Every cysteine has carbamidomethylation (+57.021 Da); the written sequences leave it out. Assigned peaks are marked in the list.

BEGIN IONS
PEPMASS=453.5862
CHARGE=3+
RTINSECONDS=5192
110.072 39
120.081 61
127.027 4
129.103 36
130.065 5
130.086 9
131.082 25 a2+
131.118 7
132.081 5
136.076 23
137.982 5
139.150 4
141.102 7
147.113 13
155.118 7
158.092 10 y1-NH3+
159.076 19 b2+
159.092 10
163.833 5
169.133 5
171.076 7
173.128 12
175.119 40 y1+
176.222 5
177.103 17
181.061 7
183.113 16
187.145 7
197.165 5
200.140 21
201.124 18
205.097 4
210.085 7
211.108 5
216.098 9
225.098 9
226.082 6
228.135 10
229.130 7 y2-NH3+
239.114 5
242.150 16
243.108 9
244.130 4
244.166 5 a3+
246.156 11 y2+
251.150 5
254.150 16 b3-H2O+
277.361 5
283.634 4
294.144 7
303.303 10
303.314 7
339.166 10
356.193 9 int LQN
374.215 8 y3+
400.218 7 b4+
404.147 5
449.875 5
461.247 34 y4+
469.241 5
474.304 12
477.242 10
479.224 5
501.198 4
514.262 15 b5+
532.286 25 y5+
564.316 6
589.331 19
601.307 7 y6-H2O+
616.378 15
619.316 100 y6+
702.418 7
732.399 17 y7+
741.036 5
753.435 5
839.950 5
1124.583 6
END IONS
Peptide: ASLQNLLSASQAR
Confidence in the match: firm
PTMs: none | Molecular formula: C56H99N19O20 | Precursor mass error: +4.0 ppm | Matched intensity: 37% | Bonds covered: 10 of 12 | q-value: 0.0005 | Protein match: Fumarylacetoacetase (Fah, P35505) | Protein positions: 83-95 | Measured neutral mass: 1357.737 Da

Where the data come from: Sample origin: Mus musculus. Proteomic comparison of isolated lung alveolar type 2 cells from postnatal day 21 mice. Mice carry the surfactant protein C I73T knock-in mutation, with or without AT2-specific Emc3 deletion, and are compared with controls. The aim is to see how Emc3 loss changes the proteome altered by the mutation. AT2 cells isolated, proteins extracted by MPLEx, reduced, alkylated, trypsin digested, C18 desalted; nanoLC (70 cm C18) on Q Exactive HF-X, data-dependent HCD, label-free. Recorded for this sample: strain: C57BL/6J; material: isolated lung alveolar type 2 cells; genotype: Sftpc I73T knock-in with Emc3 deletion in AT2 cells (I73T/CreERT;Emc3 flox/flox). Enzyme used for proteolysis: trypsin. Fragment ions were generated by HCD.